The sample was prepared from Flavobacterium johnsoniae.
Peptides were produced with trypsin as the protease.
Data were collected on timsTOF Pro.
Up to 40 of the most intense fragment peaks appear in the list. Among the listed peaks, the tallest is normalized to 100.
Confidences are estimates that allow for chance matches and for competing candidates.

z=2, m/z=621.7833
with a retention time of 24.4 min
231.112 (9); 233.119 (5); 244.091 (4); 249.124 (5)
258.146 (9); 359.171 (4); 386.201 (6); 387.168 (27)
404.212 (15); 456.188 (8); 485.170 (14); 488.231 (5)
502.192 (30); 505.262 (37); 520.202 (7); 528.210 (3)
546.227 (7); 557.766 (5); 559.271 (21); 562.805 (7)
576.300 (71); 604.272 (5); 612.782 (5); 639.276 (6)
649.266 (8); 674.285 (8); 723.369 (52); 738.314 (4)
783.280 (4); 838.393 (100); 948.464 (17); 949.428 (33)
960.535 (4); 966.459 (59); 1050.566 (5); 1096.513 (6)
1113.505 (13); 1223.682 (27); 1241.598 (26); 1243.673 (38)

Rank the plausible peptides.
1. EFQDFATEQK (99%)

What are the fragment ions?
mz,ion
404.212,y3
505.262,y4
576.300,y5
723.369,y6
838.393,y7
966.459,y8
1113.505,y9
520.202,b4
738.314,b6
258.146,y2-NH3
386.201,y3-H2O
488.231,y4-NH3
559.271,y5-NH3
949.428,y8-NH3
1096.513,y9-NH3
387.168,b3-H2O
502.192,b4-H2O
649.266,b5-H2O
249.124,a2
612.782,precursor-H2O 2+
244.091,QD internal

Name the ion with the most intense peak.
m/z 838.393 is assigned as y7, that is, the last 7 residues (DFATEQK), charge 1+.